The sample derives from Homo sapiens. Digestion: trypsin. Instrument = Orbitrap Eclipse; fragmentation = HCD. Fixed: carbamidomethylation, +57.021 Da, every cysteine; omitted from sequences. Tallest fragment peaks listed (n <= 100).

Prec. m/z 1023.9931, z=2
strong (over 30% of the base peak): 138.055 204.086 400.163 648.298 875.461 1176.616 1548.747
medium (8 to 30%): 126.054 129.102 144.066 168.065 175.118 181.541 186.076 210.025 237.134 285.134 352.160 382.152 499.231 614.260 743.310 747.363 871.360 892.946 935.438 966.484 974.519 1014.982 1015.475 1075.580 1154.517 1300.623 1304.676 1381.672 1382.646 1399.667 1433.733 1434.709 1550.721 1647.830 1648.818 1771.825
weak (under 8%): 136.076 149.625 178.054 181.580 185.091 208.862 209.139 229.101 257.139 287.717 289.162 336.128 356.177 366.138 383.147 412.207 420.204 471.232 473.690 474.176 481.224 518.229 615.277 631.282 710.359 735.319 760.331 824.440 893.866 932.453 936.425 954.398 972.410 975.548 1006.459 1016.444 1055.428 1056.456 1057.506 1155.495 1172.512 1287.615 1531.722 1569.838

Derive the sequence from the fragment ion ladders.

The neutral mass calculated from the precursor m/z 1023.9931 and charge 2+ is 2045.972 Da.

y series (read from the C-terminus; start 19.018, water plus a proton):
y1 175.118: +156.100 = R
y2 289.162: +114.044 = N
y3 420.204: +131.042 = M
y5 648.298: +228.094 = a gap, perhaps D + L/I, or E + V, or M + P, or N + N
y6 747.363: +99.065 = V
y7 875.461: +128.098 = K
y8 974.519: +99.058 = V
y9 1075.580: +101.061 = T
y10 1176.616: +101.036 = T
y11 1304.676: +128.060 = Q
y12 1433.733: +129.057 = E
y13 1548.747: +115.014 = D
y14 1647.830: +99.083 = V
From: last y ion; to: whole peptide (MH+); difference: 399.15 = unidentified residues

b ladder, read from the N-terminal end, beginning with a proton (1.007):
b? 400.163: +399.156 = unidentified residues
b? 499.231: +99.068 = V
b? 614.260: +115.029 = D
b? 743.310: +129.050 = E
b? 871.360: +128.050 = Q
b? 972.410: +101.050 = T
b? 1172.512: +200.102 = a gap, perhaps L/I + S, or T + V
b? 1300.623: +128.111 = K

Together the steps give [399.156]VDEQTTVKV[228.094]MNR, with each open stretch written as its mass.

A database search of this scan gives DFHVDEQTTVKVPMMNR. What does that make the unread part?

Gap 399.156 -> DFH (399.154)
Gap 228.094 -> PM (228.093)
Calculated mass 2045.966 Da; observed 2045.972 Da.

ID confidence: near certain, 99%
Fragment matches: y1 175.12 | y2 289.16 | y3 420.20 | y5 648.30 | y6 747.36 | y7 875.46 | y8 974.52 | y9 1075.58 | y10 1176.62 | y11 1304.68 | y12 1433.73 | y13 1548.75 | y14 1647.83 | y15²⁺ 892.95 | y16²⁺ 966.48 | b3 400.16 | b4 499.23 | b5 614.26 | b6 743.31 | b7 871.36 | b8 972.41 | b10 1172.51 | b11 1300.62 | b12 1399.67 | y13-NH3 1531.72 | b3-H2O 382.15 | b4-H2O 481.22 | b8-H2O 954.40 | b9-H2O 1055.43 | b10-H2O 1154.52 | b10-NH3 1155.50 | b12-H2O 1381.67 | b12-NH3 1382.65 | precursor-H2O²⁺ 1014.98 | precursor-NH3²⁺ 1015.48 | int HV-CO 209.14 | int PM 229.10 | int HV 237.13 | int FH-CO 257.14 | int FH 285.13 | int HVD 352.16